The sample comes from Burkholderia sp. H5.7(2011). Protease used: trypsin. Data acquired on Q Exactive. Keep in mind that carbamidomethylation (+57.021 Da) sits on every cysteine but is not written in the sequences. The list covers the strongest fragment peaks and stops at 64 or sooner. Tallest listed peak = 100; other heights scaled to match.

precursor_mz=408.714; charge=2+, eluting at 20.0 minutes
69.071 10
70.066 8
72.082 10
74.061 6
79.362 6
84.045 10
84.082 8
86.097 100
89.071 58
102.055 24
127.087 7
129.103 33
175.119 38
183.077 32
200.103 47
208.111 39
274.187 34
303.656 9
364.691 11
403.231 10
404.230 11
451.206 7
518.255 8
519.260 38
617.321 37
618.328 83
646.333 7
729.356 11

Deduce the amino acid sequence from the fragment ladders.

Given a precursor m/z of 408.714 and a charge of 2+, the neutral mass equals 815.413 Da.

y-ion ladder, read starting at the C-terminus, from H2O plus a proton (19.018):
y1 175.119: +156.101 = R
y2 274.187: +99.068 = V
y3 403.231: +129.044 = E
y4 518.255: +115.024 = D
y5 617.321: +99.066 = V
From the last y ion up to MH+: 199.10 = possibly A + Q

These singly charged ions give only part of the sequence: [gap 199.10]VDEVR.

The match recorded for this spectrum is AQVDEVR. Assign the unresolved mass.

199.10 = AQ (calculated 199.096)
Its calculated mass is 815.414 Da, and the precursor gives 815.413.

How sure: very strong
Peak assignments:
  72.082 imm. V
  84.045 imm. E-H2O
  102.055 imm. E
  175.119 y1
  183.077 b2-NH3
  200.103 b2
  274.187 y2
  403.231 y3
  518.255 y4
  617.321 y5